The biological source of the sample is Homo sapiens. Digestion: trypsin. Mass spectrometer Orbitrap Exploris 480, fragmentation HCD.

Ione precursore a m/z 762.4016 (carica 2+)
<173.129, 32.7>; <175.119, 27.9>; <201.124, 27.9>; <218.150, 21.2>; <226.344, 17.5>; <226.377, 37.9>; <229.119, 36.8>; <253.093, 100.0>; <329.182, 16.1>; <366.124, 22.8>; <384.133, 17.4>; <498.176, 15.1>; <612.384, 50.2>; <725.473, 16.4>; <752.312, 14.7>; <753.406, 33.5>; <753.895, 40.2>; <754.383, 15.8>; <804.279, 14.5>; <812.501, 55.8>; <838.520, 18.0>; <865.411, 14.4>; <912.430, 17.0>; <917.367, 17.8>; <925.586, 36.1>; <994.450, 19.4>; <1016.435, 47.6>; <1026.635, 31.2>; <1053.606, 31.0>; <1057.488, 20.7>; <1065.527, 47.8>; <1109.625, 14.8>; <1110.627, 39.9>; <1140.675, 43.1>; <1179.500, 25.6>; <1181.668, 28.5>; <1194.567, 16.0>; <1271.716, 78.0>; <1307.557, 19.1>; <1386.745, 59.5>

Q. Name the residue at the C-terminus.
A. Arginine, R.

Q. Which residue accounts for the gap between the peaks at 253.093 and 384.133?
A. gap=131.040; residue=methionine (M); residue mass=131.040

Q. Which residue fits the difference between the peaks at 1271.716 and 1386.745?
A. The gap is 115.029, which matches aspartate (D), residue mass 115.027.

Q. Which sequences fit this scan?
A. HDMNTLSLPLNIR
P(correct): 99%

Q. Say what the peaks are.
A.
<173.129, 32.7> LS-CO internal; <175.119, 27.9> y1; <201.124, 27.9> LS internal; <218.150, 21.2> ?; <226.344, 17.5> ?; <226.377, 37.9> ?; <229.119, 36.8> ?; <253.093, 100.0> b2; <329.182, 16.1> NTL internal; <366.124, 22.8> b3-H2O; <384.133, 17.4> b3; <498.176, 15.1> b4; <612.384, 50.2> y5; <725.473, 16.4> y6; <752.312, 14.7> ?; <753.406, 33.5> precursor-H2O²⁺; <753.895, 40.2> precursor-NH3²⁺; <754.383, 15.8> ?; <804.279, 14.5> ?; <812.501, 55.8> y7; <838.520, 18.0> ?; <865.411, 14.4> ?; <912.430, 17.0> b8; <917.367, 17.8> ?; <925.586, 36.1> y8; <994.450, 19.4> ?; <1016.435, 47.6> ?; <1026.635, 31.2> y9; <1053.606, 31.0> ?; <1057.488, 20.7> ?; <1065.527, 47.8> ?; <1109.625, 14.8> ?; <1110.627, 39.9> ?; <1140.675, 43.1> y10; <1179.500, 25.6> ?; <1181.668, 28.5> ?; <1194.567, 16.0> ?; <1271.716, 78.0> y11; <1307.557, 19.1> ?; <1386.745, 59.5> y12

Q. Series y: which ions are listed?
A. y1, y5, y6, y7, y8, y9, y10, y11 and y12.

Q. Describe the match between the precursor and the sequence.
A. We calculate m/z 762.4036, so the error is -2.6 ppm.